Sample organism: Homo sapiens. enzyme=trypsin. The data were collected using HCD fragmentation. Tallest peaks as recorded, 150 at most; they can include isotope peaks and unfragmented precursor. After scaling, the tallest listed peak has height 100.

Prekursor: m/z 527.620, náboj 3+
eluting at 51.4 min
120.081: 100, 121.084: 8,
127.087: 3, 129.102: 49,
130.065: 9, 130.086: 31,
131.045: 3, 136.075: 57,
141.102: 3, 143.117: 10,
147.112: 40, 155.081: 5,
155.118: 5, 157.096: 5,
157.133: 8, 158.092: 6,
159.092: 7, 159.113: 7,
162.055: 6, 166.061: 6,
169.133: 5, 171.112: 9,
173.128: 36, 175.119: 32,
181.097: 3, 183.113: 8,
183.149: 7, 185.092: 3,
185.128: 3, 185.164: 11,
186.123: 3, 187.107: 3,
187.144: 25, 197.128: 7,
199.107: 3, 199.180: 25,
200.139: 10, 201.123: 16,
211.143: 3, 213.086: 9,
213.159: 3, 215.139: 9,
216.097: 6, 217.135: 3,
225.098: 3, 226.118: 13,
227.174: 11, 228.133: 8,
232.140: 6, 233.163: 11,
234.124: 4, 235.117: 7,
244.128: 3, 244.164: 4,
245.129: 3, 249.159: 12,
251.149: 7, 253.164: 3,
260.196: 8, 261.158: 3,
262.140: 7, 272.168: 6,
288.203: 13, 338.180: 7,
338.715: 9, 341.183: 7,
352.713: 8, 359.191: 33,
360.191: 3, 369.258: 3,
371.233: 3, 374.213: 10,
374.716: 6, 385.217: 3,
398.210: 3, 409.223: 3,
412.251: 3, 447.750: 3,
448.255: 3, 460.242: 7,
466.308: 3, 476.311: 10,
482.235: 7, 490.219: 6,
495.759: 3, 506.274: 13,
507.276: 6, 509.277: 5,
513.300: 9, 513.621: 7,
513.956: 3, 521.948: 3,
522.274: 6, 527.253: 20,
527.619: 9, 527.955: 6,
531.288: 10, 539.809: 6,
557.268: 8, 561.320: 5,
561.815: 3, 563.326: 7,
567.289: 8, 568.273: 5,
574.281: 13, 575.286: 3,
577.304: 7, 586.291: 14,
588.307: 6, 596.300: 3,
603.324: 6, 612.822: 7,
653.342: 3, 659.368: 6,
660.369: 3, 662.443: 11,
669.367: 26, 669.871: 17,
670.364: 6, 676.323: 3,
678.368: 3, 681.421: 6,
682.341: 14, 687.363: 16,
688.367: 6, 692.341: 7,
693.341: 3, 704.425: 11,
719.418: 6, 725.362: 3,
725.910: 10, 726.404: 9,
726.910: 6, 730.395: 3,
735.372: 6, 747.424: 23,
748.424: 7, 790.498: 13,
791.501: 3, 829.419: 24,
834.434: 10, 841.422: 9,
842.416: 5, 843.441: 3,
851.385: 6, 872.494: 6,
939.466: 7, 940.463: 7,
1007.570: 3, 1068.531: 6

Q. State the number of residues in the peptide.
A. It contains 13 residues.

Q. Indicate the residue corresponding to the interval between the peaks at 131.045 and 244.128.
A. The difference is 113.083, which corresponds to leucine or isoleucine (L/I), residue mass 113.084.

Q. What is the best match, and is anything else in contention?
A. [Carbamyl]-SLLRPHFLNTPDK, high

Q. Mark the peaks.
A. imm(F) 120.081 | y1-H2O 129.102 | y1 147.112 | y3 359.191 | y1-NH3 130.086 | y11++ 669.367 | b6 747.424 | y11++ iso1 669.871 | y6 687.363 | y5 574.281 | b2-H2O 226.118 | y7 834.434 | b6++ 374.213 | y12++ 725.910 | precursor+++ 527.619 | imm(F) iso1 121.084 | y2 262.140 | y3-H2O 341.183 | y4 460.242 | y10++ 612.822 | b6 iso1 748.424 | b10-NH3++ 603.324 | y9 1068.531 | y6 iso1 688.367 | b6++ iso1 374.716 | precursor+++ iso1 527.955 | b9++ 561.320 | b6-NH3 730.395 | precursor-NH3+++ 521.948 | b2 244.128 | b1 131.045 | b8 1007.570 | y5 iso1 575.286 | b7++ 447.750

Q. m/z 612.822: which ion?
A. That peak, m/z 612.822, is y10++: the last 10 residues (RPHFLNTPDK), charge 2+.